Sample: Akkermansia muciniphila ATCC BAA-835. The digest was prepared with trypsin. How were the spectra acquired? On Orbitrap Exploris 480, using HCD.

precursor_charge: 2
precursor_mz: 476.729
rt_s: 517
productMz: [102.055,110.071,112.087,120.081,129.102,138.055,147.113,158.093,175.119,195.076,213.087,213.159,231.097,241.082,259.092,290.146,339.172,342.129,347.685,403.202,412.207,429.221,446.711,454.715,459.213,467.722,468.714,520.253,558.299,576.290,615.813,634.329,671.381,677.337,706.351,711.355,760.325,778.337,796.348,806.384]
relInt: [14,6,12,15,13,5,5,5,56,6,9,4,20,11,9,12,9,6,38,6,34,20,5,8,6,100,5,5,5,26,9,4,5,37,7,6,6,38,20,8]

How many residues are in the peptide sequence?
It has 7 residues.

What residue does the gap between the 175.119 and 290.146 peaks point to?
Peak-to-peak difference 115.027; matches aspartate (D), residue mass 115.027.

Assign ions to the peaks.
a1 (102.055), imm. R-NH3 (112.087), imm. F (120.081), y1-NH3 (158.093), y1 (175.119), a2 (231.097), b2-H2O (241.082), b2 (259.092), y2 (290.146), y5-NH3++ (339.172), b3-H2O (342.129), y5++ (347.685), y6-H2O++ (403.202), y6++ (412.207), y3-NH3 (429.221), precursor-H2O++ (467.722), int(TFRD) (520.253), y4-NH3 (576.290), y5-NH3 (677.337), b6-H2O (760.325), b6 (778.337), y6-NH3 (806.384)

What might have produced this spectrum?
1. EETFRDR: fairly high, 95%